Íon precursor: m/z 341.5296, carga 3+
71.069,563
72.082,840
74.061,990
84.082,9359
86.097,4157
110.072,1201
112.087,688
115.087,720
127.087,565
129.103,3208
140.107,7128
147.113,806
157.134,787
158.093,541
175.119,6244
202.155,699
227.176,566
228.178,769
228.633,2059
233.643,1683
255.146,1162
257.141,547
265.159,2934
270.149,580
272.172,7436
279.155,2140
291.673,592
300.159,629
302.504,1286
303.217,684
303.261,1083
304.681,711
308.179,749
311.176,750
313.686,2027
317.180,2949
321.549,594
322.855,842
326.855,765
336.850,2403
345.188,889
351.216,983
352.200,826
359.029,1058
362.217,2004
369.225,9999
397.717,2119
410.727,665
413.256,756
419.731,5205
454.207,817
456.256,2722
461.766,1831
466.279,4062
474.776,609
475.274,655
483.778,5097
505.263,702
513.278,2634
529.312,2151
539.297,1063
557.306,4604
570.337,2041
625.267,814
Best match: (prop)-KDRTPPPR
Probability correct: 0.80
Could also be: K(prop)DRTPPPR, probability 0.10
Peak assignments (top candidate):
mz,ion
74.061,Imm-T
84.082,Imm-K-NH3
112.087,Imm-R-NH3
157.134,a1+
158.093,y1-NH3+
175.119,y1+
228.633,b3++
233.643,y4++
255.146,y2-NH3+
270.149,b4-H2O++
272.172,y2+
279.155,b4++
300.159,b2+
351.216,y3-H2O+
352.200,y3-NH3+
362.217,y6++
369.225,y3+
410.727,y7-H2O++
419.731,y7++
456.256,b3+
466.279,y4+
529.312,a4+
539.297,b4-H2O+
557.306,b4+

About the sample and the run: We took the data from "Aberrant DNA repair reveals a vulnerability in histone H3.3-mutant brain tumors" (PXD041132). This sample is of Homo sapiens origin. Sample conditions: strain: U2OS; material: cells (histone gel bands from total extract). Protease: trypsin. Setup: Q Exactive HF, HCD.